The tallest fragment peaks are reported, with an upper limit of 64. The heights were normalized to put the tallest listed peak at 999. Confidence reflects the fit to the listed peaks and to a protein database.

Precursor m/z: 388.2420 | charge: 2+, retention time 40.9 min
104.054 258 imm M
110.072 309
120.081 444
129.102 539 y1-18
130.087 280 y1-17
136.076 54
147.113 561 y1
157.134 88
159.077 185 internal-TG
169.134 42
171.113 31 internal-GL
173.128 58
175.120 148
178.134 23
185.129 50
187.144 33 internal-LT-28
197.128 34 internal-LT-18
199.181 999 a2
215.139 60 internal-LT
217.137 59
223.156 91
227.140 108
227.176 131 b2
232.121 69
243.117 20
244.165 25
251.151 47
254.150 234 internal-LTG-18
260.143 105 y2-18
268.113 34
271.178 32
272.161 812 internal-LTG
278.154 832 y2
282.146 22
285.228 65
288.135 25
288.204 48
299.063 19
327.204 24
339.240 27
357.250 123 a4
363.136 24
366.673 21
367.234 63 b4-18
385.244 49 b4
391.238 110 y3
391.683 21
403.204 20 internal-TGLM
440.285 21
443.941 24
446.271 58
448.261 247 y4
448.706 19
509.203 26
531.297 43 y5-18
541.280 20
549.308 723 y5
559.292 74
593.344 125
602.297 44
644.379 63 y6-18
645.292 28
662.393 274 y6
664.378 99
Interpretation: LLTGLMK
Estimated probability: 0.99
Modified residues: none; Calculated mass: 774.4673 Da; Precursor error: +2.7 ppm; Backbone bonds with an ion: 6 of 6; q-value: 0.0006; Source protein: Uncharacterized protein (HMPREF9195_00406, A0AA87NSL6); Protein positions: 265-271; Precursor neutral mass: 774.469 Da; Order not fixed by the main ion series: none

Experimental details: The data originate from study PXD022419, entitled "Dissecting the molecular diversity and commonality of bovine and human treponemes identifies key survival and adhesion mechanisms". Recorded for this sample: material: cell pellet. Proteins were digested with trypsin. Measured on Q Exactive.